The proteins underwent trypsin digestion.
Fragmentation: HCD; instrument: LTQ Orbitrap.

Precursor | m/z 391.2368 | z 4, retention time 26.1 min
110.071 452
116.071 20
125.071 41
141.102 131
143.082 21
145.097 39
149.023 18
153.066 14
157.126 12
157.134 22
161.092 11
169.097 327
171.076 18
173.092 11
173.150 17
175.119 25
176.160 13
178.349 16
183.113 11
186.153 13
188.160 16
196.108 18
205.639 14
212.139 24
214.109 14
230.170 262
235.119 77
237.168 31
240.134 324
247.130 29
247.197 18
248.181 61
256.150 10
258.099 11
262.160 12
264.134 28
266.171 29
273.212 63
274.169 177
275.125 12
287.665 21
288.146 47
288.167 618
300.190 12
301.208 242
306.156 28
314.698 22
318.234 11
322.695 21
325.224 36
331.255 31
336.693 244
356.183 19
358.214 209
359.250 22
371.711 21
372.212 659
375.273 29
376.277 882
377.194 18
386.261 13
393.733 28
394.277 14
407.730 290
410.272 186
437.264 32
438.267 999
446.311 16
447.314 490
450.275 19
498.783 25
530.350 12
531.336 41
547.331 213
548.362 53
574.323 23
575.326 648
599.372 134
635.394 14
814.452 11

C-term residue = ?
Lysine, written K.

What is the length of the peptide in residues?
It contains 11 residues.

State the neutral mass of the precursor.
The calculation (m/z − 1.00728) × 4 returns 1560.918 Da.

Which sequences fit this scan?
(+229.16)-AHHPAAISTAK(+229.16) [0.99]

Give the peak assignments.
  438.27 b2
  376.28 y1
  372.21 b5(2+)
  575.33 b3
  288.17 b3(2+)
  447.31 y2
  110.07 Imm-H
  169.10 internal-PA
  240.13 internal-PAA
  407.73 b6(2+)
  230.17 intact tag
  336.69 b4(2+)
  301.21 b1
  547.33 a3
  410.27 a2
  141.10 internal-PA-CO
  235.12 internal-HP
  273.21 a1
  548.36 y3
  531.34 y3-NH3
  145.10 internal-TA-CO
  437.26 y7-NH3(2+)
  266.17 y3-NH3(2+)
  247.13 internal-HH-CO
  306.16 internal-HPA
  498.78 b8-H2O(2+)
  359.25 y1-NH3
  143.08 internal-AA
  377.19 internal-HPAA
  635.39 y4
  530.35 y3-H2O
  275.13 internal-HH
  173.09 internal-TA
  814.45 b6

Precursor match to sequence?
Theoretical m/z = 391.2358, thus error = +2.5 ppm.

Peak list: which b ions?
b1, b2, b3, b4, b5 and b6.

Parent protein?
RRP12-like protein (RRP12, Q5JTH9, Homo sapiens), residues 276 to 286.